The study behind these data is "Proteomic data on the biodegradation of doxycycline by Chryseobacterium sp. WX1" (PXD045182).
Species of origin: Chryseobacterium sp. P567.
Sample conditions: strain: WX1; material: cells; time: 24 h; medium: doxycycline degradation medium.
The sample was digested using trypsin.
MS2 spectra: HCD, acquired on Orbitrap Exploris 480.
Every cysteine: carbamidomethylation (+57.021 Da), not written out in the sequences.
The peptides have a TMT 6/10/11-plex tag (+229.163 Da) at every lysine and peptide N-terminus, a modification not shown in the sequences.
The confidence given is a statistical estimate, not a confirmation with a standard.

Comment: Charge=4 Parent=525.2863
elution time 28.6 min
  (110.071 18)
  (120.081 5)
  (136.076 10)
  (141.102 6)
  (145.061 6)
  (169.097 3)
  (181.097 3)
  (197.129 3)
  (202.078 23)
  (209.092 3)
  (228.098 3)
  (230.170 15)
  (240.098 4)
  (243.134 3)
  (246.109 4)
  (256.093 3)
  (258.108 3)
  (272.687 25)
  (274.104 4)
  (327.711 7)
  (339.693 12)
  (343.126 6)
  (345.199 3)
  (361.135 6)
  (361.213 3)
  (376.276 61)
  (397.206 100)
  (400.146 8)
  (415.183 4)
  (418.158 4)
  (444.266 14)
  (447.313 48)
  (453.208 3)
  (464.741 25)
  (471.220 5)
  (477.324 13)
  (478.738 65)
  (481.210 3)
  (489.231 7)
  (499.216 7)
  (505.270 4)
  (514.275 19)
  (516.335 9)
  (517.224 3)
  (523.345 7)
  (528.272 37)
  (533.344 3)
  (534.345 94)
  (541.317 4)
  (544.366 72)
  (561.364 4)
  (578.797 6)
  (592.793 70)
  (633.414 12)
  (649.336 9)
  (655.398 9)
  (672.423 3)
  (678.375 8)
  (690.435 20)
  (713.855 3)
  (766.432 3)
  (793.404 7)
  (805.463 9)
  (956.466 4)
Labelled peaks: 376.276: y(1) +K, 447.313: y(2) +A, 544.366: y(3) +P, 272.687: y(3)^2, 672.423: y(4) +Q, 345.199: b(1) +D, 444.266: b(2) +V, 541.317: b(3) +P, 678.375: b(4) +H, 339.693: b(4)^2, 793.404: b(5) +D, 397.206: b(5)^2, 956.466: b(6) +Y, 478.738: b(6)^2, 528.272: b(7)^2 +V, 592.793: b(8)^2 +E, 649.336: b(9)^2 +L, 713.855: b(10)^2 +E, 655.398: y(4)-17, 141.102: internal PA-28, 169.097: internal PA, 197.129: internal VP, 240.098: internal EQ-18, 243.134: internal EL, 258.108: internal EQ, 110.071: imm. H, 136.076: imm. Y, 230.170: whole tag
Likeliest peptide: DVPHDYVELEQPAK
Estimated confidence: almost certain, 99%
Formula: C89[13C]8H150N20[15N]2O29; Calculated mass: 2097.1148 Da; Error: +0.6 ppm; Share of listed intensity explained: 64%; Bonds covered: 13 of 13; Measured neutral mass: 2097.116 Da; Stretches of unproven order: none